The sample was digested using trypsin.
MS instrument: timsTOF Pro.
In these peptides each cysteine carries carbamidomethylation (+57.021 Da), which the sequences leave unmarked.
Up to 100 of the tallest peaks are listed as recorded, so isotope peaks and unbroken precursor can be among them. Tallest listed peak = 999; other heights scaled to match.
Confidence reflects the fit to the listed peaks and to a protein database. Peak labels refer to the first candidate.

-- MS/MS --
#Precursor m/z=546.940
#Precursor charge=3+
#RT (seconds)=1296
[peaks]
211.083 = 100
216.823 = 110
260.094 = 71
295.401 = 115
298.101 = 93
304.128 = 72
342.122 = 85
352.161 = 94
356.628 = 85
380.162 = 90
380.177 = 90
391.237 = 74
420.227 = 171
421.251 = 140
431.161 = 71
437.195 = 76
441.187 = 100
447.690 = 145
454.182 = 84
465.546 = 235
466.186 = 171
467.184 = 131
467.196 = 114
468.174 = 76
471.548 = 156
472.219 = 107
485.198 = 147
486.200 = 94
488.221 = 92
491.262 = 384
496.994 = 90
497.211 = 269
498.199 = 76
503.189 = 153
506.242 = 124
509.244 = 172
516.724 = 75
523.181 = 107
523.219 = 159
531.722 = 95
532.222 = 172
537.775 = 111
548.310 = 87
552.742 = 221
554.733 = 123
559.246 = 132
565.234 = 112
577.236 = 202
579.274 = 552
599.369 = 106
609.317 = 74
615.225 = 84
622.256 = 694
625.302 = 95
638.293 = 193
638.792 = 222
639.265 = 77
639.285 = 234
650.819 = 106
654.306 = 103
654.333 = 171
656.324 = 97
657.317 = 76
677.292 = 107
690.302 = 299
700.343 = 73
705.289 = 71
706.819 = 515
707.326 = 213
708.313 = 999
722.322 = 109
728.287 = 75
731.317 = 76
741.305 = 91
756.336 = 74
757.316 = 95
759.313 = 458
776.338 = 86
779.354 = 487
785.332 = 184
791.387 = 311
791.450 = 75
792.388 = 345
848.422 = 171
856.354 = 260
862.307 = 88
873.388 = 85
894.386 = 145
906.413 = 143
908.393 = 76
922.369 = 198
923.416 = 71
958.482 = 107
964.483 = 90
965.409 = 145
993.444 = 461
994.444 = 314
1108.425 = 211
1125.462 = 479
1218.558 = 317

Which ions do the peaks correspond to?
420.227: y3; 421.251: b4; 471.548: y12+++; 488.221: y8-H2O++; 491.262: y4; 503.189: internal SDHY; 509.244: y13+++; 552.742: y9-NH3++; 565.234: internal PQSDH; 638.293: y11++; 638.792: y11++ isotope; 654.333: y5; 690.302: b12++; 706.819: y12++; 707.326: y12++ isotope; 791.387: y6; 848.422: b8; 906.413: y7; 993.444: y8; 994.444: y8 isotope; 1218.558: y10

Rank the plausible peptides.
IIHGPQSDHYACIK [near certain]